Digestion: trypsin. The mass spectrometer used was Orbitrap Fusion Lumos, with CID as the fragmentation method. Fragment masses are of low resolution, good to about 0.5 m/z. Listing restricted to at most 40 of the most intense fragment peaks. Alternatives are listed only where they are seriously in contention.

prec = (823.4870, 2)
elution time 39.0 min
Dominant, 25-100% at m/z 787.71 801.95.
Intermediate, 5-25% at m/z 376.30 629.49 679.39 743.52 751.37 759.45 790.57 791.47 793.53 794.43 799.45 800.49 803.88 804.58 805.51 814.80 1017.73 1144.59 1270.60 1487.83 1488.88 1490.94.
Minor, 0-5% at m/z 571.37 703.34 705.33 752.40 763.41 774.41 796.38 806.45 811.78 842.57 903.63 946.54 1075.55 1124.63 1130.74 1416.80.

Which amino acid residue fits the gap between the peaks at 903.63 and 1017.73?
With a residue mass of 114.04, asparagine (N) matches the gap of 114.10.

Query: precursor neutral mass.
Taking the proton mass 1.00728 off the m/z and then multiplying by 2 gives 1644.959 Da.

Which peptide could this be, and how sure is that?
(+229.16)-SQALNVTAQQK(+229.16) (prob. 0.99)

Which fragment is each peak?
y1 at 376.30 | b4 at 629.49 | y4 at 703.34 | b5 at 743.52 | y5 at 804.58 | p-H2O(2+) at 814.80 | b6 at 842.57 | y6 at 903.63 | y7 at 1017.73 | b9-H2O at 1124.63 | y8 at 1130.74 | b10 at 1270.60

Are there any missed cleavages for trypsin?
Zero.

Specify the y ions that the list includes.
y1, y4, y5, y6, y7 and y8.

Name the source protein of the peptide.
Zinc finger protein 639 (ZNF639, Q9UID6), residues 182 to 192.

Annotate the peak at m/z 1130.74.
The ion y8 gives the peak at m/z 1130.74; it corresponds to the last 8 residues (LNVTAQQK), charge 1+.